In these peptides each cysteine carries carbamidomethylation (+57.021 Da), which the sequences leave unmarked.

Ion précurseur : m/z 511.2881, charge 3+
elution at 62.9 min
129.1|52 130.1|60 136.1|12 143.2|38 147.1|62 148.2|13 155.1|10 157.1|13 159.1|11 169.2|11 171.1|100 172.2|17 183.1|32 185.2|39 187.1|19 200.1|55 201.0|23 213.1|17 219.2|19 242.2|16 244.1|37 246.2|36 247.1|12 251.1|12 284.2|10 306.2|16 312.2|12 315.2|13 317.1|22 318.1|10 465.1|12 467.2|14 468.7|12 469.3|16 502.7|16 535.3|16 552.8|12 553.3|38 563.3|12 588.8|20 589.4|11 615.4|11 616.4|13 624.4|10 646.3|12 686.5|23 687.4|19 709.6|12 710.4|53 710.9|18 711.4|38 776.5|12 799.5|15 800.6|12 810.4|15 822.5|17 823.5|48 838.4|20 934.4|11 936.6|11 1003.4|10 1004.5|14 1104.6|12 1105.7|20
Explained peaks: {"129.1": "y1-18", "130.1": "y1-17", "143.2": "a2", "147.1": "y1", "171.1": "b2", "242.2": "b3", "246.2": "y2", "317.1": "y3", "468.7": "y10^2", "552.8": "y12^2", "615.4": "y7", "686.5": "y8", "799.5": "y9", "936.6": "y10", "1104.6": "y12"}
Top hit: LGADAPAHLAGAAVAVK (almost certain, 99%)
PTMs: none; Elemental formula: C68H114N20O20; Bond coverage: 10 of 16; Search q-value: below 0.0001; Protein: pyridoxal 5'-phosphate synthase (glutamine hydrolyzing) (AB1Y20_006409, A0AB34J3V0); Taxon: Prymnesium parvum; Precursor neutral mass: 1530.842 Da; Residues the ladder does not order: L1-G2, D4-A5, P6-A7, G11-V14

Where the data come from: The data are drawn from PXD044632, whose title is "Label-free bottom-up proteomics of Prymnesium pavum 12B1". The specimen is from Prymnesium parvum. Sample conditions: strain: 12B1; material: lyophilized cell pellet; extract: tryptic peptides (urea/SDS lysate). Peptides were generated by digestion with trypsin. Instrument = Orbitrap Fusion; fragmentation = HCD. Fragment masses are of low resolution, good to about 0.5 m/z.